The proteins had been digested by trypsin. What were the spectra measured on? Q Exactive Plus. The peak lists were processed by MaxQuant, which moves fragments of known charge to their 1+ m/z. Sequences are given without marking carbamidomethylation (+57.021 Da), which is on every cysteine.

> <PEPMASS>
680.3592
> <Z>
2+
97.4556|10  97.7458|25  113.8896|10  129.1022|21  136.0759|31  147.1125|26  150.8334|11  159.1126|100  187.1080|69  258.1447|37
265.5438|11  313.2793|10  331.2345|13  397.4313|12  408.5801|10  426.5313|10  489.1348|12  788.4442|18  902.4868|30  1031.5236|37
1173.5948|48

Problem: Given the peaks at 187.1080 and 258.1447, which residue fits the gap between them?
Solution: Subtraction gives 71.0367, which matches the residue mass of alanine (A) (71.0371).

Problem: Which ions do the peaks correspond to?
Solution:
m/z 147.1125: y1 +K
m/z 331.2345: y3 +AL
m/z 788.4442: y7
m/z 902.4868: y8 +N
m/z 1031.5236: y9 +E
m/z 1173.5948: y11 +AA
m/z 187.1080: b2 +SV
m/z 258.1447: b3 +A
m/z 129.1022: y1-H2O
m/z 159.1126: a2

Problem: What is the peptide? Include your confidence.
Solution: SVAAENSQLEALK (confidence 99%)

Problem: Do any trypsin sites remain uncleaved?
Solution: Count: 0.